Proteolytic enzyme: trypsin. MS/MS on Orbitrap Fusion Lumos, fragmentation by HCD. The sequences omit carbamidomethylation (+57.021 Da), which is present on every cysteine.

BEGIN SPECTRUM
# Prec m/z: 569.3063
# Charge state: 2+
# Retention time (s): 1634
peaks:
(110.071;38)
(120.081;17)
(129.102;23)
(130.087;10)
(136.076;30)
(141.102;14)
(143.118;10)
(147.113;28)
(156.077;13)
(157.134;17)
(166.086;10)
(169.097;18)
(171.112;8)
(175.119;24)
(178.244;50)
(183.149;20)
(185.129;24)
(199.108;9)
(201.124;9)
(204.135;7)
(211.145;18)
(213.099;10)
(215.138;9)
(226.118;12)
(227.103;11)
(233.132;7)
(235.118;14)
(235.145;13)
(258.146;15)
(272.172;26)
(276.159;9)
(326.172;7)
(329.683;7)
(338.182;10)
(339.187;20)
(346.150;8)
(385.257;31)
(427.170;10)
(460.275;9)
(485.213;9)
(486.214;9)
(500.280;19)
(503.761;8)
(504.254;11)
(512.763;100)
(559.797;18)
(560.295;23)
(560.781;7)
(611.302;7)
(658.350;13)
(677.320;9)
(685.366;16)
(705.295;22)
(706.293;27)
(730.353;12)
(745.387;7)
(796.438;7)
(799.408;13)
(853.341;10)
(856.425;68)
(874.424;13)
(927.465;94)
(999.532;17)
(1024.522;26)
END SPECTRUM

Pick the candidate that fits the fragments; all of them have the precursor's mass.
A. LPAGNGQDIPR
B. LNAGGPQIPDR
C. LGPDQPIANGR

The answer is A. Matches among the b and y ions: 11 for A, 4 for B and 4 for C.

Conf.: 99%
Ion assignments: 141.102 PA-28 internal; 169.097 PA internal; 175.119 y1; 183.149 a2; 211.145 b2; 226.118 PAG internal; 272.172 y2; 326.172 DIP internal; 385.257 y3; 500.280 y4; 503.761 y10-18^2; 504.254 y10-17^2; 512.763 y10^2; 560.295 prec-18^2; 685.366 y6; 799.408 y7; 856.425 y8; 927.465 y9; 1024.522 y10